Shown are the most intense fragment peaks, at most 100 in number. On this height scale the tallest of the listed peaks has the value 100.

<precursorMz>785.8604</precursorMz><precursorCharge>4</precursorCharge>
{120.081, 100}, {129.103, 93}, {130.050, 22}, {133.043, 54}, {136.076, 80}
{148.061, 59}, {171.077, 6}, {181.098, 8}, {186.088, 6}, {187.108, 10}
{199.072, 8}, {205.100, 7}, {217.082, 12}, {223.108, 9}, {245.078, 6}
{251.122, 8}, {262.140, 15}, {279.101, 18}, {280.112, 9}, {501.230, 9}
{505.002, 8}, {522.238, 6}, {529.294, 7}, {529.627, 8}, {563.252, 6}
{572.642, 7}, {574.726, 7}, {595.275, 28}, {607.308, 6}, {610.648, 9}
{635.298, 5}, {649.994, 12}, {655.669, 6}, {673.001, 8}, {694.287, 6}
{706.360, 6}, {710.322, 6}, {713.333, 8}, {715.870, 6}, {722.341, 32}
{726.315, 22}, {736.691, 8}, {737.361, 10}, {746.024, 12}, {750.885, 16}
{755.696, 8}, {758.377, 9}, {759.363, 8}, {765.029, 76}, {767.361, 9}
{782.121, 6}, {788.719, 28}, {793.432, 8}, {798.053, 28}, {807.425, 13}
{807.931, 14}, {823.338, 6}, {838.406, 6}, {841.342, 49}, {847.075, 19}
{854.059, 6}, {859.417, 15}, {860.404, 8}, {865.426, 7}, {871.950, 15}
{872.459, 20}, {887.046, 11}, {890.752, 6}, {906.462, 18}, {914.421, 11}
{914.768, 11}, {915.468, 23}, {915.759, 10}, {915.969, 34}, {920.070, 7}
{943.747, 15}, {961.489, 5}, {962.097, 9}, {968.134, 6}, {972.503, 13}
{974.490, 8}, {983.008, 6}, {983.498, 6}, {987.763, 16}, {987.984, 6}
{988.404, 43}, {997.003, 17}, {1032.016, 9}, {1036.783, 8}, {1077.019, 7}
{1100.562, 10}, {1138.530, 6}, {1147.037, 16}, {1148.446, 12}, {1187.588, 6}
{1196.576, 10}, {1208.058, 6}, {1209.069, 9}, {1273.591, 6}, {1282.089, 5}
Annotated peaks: Imm-F (120.081), Imm-Y (136.076), y1 (148.061), Imm-C(cam) (133.043), y7 (841.342), y8 (988.404), b16++ 13C (915.969), y5 (595.275), b16++ (915.468), y1-H2O (130.050), y6 (726.315), b15++ 13C (872.459), y2 (279.101), b16-H2O++ (906.462), b17++ (997.003), b13++ (750.885), b7 (859.417), b15++ (871.950), b14++ 13C (807.931), b8 (972.503), b14++ (807.425), y9 (1148.446), a2 (217.082), b9 (1100.562), b6 (758.377), b16+++ (610.648), b19+++ (767.361), b4 (501.230), b4++ (251.122), b18++ (1077.019), y9++ (574.726), y7-H2O (823.338), b20++ (1208.058), b2 (245.078), b10 (1187.588), b21++ (1273.591), internal-FN[+0.9840]MK (522.238), b17-H2O++ (987.984), b12-H2O++ (706.360), internal-NA (186.088)
Peptide: DEKQKETIQSKNALESYC[+57.0215]FN[+0.9840]MKSTME (99%)
Modified residues: carbamidomethylation on C18 and deamidation on N20
Formula: C131H210N34O49S3
Calculated monoisotopic mass: 3139.4148 Da
Matched intensity: 53%
Precursor neutral mass: 3139.412 Da
Residues the ladder does not order: D1-E2, K3-Q4, K5-E6, K11-A13, K22-T24

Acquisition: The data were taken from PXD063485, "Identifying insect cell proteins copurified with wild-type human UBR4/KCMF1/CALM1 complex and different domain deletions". Organism(s): Trichoplusia ni. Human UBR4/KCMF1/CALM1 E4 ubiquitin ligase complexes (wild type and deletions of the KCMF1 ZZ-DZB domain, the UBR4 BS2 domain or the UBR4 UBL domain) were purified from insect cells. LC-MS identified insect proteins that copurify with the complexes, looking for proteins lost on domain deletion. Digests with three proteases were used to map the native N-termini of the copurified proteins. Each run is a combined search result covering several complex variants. The sample: strain: High Five cells; material: purified recombinant human UBR4/KCMF1/CALM1 complex with copurified insect proteins; extract: HisTrap affinity and size-exclusion purification. Digestion of the proteins employed Asp-N. Note that the data were acquired on Orbitrap Exploris 480 with HCD fragmentation.